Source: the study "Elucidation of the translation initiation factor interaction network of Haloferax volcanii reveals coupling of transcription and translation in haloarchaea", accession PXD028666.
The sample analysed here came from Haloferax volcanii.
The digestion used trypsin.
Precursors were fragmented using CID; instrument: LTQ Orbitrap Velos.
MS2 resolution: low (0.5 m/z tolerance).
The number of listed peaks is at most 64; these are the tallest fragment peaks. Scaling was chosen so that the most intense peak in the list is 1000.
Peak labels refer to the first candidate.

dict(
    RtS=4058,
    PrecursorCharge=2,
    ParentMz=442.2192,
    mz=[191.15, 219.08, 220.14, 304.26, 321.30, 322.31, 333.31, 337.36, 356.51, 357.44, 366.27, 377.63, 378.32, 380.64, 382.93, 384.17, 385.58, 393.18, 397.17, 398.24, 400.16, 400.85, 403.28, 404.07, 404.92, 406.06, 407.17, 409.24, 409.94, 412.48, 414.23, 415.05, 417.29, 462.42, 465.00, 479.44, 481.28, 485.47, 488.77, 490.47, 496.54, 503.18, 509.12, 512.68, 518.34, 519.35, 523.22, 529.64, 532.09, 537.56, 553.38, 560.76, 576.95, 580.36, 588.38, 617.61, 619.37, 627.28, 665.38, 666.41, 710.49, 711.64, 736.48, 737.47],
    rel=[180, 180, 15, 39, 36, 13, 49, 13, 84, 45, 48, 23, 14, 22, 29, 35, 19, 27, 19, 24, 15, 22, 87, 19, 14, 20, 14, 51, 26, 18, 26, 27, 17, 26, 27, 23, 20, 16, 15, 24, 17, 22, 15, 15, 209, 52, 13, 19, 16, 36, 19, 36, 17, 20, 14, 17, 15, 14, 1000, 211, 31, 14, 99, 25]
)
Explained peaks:
  304.26 y2 +ER
  403.28 y3 +V
  518.34 y4 +D
  665.38 y5 +F
  333.31 y5²⁺
  736.48 y6 +A
  219.08 b2 +FA
  366.27 b3 +F
  580.36 b5 +DV
  191.15 a2
  519.35 y4+i
  666.41 y5+i
  737.47 y6+i
Proposed peptide: FAFDVER [almost certain]
PTMs: none; Intensity explained: 65%; Bond coverage: 5 of 6; Protein match: Cobyrinate a,c-diamide synthase (cbiA, A0A558GBF0); Precursor neutral mass: 882.424 Da; Order taken from the database: E6-R7